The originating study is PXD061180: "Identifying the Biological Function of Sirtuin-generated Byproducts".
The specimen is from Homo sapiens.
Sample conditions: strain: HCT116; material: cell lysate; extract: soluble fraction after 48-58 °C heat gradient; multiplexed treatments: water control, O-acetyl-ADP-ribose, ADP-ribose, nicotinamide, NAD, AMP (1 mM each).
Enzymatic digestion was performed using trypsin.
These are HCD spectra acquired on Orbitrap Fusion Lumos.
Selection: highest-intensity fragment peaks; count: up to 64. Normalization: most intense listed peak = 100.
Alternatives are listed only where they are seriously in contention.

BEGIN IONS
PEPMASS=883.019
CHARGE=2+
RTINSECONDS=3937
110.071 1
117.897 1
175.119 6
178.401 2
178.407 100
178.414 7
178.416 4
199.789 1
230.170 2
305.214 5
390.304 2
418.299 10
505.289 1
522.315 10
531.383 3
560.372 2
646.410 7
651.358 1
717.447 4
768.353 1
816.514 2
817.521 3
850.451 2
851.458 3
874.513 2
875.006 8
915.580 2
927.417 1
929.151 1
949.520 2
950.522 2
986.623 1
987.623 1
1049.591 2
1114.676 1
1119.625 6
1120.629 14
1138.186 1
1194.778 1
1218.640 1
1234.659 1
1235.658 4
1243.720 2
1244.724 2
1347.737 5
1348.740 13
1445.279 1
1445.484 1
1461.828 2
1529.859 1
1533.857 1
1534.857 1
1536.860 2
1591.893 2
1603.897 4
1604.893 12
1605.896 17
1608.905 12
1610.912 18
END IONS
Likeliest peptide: (+304.21)-ILDAVVAQEPLHR
Estimated probability: 99%
Molecular formula: C73[13C]7H134N20[15N]2O22
Monoisotopic mass: 1764.0219 Da
Explained intensity: 24%
Bond coverage: 10 of 12
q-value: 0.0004
Source protein: 116 kDa U5 small nuclear ribonucleoprotein component (EFTUD2, Q15029)
Precursor neutral mass: 1764.023 Da
Order taken from the database: P10-H12
Ion assignments: 110.071 [imm(H)], 175.119 [y1], 305.214 [cleaved tag], 390.304 [a1], 418.299 [b1], 505.289 [y4-NH3], 522.315 [y4], 531.383 [b2], 646.410 [b3], 651.358 [y5], 717.447 [b4], 816.514 [b5], 850.451 [y7], 915.580 [b6], 949.520 [y8], 950.522 [y8 13C], 986.623 [b7], 987.623 [b7 13C], 1114.676 [b8], 1119.625 [y10], 1234.659 [y11], 1243.720 [b9], 1244.724 [b9 13C], 1347.737 [y12]